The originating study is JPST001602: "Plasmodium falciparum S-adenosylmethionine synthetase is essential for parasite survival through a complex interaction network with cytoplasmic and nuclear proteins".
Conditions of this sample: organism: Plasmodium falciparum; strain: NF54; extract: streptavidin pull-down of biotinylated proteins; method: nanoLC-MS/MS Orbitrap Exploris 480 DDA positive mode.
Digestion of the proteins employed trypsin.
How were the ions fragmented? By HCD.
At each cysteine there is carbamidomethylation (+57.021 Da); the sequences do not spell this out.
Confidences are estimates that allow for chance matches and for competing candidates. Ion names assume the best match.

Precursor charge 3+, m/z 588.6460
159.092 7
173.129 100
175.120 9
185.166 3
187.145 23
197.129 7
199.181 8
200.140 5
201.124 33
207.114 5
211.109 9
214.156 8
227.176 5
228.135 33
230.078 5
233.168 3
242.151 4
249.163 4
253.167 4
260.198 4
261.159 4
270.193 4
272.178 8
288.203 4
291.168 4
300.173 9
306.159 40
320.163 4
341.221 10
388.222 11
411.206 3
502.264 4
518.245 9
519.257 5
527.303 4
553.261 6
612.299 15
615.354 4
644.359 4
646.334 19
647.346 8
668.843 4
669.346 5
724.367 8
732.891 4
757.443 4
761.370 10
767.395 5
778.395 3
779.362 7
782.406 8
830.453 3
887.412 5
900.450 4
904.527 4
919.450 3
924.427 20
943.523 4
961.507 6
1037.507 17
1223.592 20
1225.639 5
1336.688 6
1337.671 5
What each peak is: 159.09 -> immonium W | 173.13 -> a2 | 175.12 -> y1 | 200.14 -> internal VQ-28 | 201.12 -> b2 | 214.16 -> internal QI-28 | 228.14 -> internal VQ | 242.15 -> internal QI | 272.18 -> internal IW-28 | 300.17 -> internal IW | 306.16 -> y2 | 341.22 -> internal VQI | 518.25 -> y4 | 519.26 -> y8^2 | 527.30 -> internal VQIW | 612.30 -> y9^2 | 646.33 -> y5 | 668.84 -> y10^2 | 669.35 -> y10^2 13C | 724.37 -> y11-17^2 | 761.37 -> y6 | 782.41 -> y12^2 | 924.43 -> y7 | 1037.51 -> y8 | 1223.59 -> y9 | 1336.69 -> y10
Top candidate: TVVQIWLYDKPDMR
How sure: 0.99
Modified residues: none
Molecular formula: C81H126N20O22S
Theoretical neutral mass: 1762.9076 Da
Precursor error: +4.8 ppm
Share of listed intensity explained: 68%
Bond coverage: 10 of 13
Precursor neutral mass: 1762.916 Da
Residues the ladder does not order: T1-V2, V3-Q4, P11-D12